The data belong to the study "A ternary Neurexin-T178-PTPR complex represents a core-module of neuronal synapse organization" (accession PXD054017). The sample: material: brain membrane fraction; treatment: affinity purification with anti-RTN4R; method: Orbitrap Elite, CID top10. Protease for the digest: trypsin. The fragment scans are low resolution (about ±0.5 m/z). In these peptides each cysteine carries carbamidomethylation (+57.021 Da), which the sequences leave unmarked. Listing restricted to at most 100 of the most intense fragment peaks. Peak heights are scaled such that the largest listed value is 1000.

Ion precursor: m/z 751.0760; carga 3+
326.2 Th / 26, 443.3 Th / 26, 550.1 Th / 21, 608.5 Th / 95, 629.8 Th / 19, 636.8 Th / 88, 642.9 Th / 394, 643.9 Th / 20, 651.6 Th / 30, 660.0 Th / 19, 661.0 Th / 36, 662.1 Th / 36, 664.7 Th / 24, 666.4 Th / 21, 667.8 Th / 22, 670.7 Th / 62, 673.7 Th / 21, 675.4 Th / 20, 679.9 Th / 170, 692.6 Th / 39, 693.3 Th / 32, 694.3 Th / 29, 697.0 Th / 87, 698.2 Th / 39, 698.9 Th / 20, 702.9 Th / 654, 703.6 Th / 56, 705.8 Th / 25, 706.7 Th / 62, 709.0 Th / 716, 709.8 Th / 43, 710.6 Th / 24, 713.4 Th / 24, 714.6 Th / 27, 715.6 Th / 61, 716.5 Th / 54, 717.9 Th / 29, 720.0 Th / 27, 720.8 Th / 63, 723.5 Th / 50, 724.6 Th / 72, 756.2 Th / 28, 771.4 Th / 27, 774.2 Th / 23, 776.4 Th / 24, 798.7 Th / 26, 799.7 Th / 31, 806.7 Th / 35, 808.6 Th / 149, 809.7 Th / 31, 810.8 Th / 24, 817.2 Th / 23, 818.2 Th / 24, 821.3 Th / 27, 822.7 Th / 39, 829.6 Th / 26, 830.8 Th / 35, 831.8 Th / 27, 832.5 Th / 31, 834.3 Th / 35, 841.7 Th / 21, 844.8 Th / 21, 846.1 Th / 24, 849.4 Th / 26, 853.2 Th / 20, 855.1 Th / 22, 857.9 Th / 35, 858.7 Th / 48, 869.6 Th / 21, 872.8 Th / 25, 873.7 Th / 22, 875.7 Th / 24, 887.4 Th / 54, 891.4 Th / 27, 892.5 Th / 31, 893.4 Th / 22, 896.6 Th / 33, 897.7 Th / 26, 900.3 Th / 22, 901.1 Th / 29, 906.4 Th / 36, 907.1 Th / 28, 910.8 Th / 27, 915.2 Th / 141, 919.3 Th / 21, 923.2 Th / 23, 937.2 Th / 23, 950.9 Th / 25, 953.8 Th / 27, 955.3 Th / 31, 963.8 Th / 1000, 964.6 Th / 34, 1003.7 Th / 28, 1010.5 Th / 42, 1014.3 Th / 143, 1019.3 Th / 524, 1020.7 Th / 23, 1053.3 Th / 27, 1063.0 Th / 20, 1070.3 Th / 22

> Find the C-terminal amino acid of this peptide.
Residue: lysine (K).

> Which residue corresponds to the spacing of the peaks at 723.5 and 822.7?
Gap 99.2: valine (V), residue mass 99.1.

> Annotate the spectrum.
841.7	y7
808.6	y14 2+
915.2	y16 2+ +NV
963.8	y17 2+ +P
642.9	y17 3+
1014.3	y18 2+ +T
709.0	y19 3+ +P
723.5	b7
822.7	b8 +V
702.9	b19 3+
608.5	y10 2+ or a6
636.8	b6 or y17-H2O 3+

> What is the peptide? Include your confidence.
[Formyl]-VPTPNVSVVDLTCRLEKPAK
Probability correct: 85%

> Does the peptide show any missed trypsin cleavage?
Yes; the enzyme missed 1, after R14.

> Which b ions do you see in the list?
b7, b8 and b19.